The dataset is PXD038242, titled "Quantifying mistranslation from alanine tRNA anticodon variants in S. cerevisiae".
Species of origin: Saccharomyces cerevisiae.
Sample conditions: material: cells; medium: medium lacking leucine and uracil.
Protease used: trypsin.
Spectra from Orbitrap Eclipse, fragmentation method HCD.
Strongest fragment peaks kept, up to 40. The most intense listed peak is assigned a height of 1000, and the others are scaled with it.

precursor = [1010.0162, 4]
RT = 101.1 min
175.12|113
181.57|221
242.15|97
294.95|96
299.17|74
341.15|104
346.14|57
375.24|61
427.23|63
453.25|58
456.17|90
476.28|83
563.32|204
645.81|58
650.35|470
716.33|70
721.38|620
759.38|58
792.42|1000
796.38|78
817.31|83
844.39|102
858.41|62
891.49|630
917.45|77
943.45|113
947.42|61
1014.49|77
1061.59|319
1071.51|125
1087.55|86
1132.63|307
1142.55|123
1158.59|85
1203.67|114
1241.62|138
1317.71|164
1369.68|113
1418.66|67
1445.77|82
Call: GGLPGADDLFQK[Acetyl]QFESLLLQNDYQNAAK[Acetyl]VAASSTSLR (90%)
Chemical formula: C177H278N48O60
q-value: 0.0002
Source protein: Clathrin heavy chain (CHC1, P22137)
Residues whose order the peaks leave open: G1-A6, D7-L9, F14-Y23, S35-L36
Fragment ions:
175.12|113 = y1
181.57|221 = unknown
242.15|97 = int(LQ)
294.95|96 = unknown
299.17|74 = int(QK[Acetyl])
341.15|104 = int(PGAD)
346.14|57 = unknown
375.24|61 = y3
427.23|63 = int(QK[Acetyl]Q)
453.25|58 = b6
456.17|90 = int(PGADD)
476.28|83 = y4
563.32|204 = y5
645.81|58 = unknown
650.35|470 = y6
716.33|70 = unknown
721.38|620 = y7
759.38|58 = unknown
792.42|1000 = y8
796.38|78 = b9
817.31|83 = unknown
844.39|102 = unknown
858.41|62 = b16-NH3^2+
891.49|630 = y9
917.45|77 = unknown
943.45|113 = b10
947.42|61 = unknown
1014.49|77 = unknown
1061.59|319 = y10
1071.51|125 = b11
1087.55|86 = unknown
1132.63|307 = y11
1142.55|123 = unknown
1158.59|85 = unknown
1203.67|114 = y12
1241.62|138 = b12
1317.71|164 = y13
1369.68|113 = b13
1418.66|67 = unknown
1445.77|82 = y14